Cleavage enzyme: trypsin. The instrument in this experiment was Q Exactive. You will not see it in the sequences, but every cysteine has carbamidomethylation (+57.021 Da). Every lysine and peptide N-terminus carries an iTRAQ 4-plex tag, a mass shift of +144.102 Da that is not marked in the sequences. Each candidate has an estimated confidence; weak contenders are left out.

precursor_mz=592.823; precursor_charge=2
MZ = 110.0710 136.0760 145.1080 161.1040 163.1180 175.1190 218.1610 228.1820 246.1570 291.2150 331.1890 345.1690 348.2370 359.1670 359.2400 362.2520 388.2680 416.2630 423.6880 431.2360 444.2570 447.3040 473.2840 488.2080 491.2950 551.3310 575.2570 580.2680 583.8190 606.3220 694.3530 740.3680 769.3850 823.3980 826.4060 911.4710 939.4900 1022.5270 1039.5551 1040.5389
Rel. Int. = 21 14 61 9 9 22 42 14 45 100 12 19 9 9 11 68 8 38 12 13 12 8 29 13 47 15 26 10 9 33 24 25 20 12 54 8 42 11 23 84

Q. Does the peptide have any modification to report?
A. No, none.

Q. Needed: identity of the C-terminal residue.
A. Lysine (K)

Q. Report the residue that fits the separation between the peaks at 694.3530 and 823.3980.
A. A gap of 129.0450 fits glutamate (E), residue mass 129.0426.

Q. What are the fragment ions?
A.
291.2150  y1
362.2520  y2
491.2950  y3
606.3220  y4
769.3850  y5
826.4060  y6
939.4900  y7
246.1570  b1
359.2400  b2
416.2630  b3
694.3530  b5
823.3980  b6
473.2840  y3-H2O
218.1610  a1
388.2680  a3
583.8190  p-H2O^2+
136.0760  imm Y
145.1080  cleaved tag

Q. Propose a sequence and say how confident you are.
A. TLGYDEAK (99%)

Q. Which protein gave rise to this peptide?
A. Espin (Espn, Q9ET47), residues 847 to 854 (other genes whose proteins hold it: 1).